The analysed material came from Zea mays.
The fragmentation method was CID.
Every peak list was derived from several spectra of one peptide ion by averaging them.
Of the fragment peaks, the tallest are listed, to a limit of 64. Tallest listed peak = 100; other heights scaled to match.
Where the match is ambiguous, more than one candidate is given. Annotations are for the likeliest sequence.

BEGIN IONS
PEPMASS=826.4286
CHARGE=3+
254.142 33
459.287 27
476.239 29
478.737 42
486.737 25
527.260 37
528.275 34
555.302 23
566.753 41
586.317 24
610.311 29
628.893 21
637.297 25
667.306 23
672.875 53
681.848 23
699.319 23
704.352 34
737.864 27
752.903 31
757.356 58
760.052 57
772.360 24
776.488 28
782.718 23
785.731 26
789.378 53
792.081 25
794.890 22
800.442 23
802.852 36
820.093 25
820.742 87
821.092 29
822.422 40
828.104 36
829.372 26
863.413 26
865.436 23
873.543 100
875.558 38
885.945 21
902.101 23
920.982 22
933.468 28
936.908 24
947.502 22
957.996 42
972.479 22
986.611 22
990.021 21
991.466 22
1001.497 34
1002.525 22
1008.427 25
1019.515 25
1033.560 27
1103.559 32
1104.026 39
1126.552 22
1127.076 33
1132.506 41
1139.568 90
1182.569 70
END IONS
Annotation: 820.742 [precursor-NH3^3+]; 1182.569 [y22^2+]; 957.996 [y17^2+]; 1001.497 [y18^2+]; 254.142 [b3-H2O]; 1103.559 [y20^2+]; 476.239 [b5]; 1008.427 [b10]; 1002.525 [y9]; 794.890 [b15^2+]
Peptide: ISAGFSSN(deam)GWEKPILLAWGISDK, fairly high, 90%
Modifications: deamidation on N8
Chemical formula: C115H173N27O34
Monoisotopic mass: 2476.2638 Da
Matched intensity: 19%
Order not fixed by the main ion series: S2-A3, G4-F5, S7-W10, E11-I14, L16-K23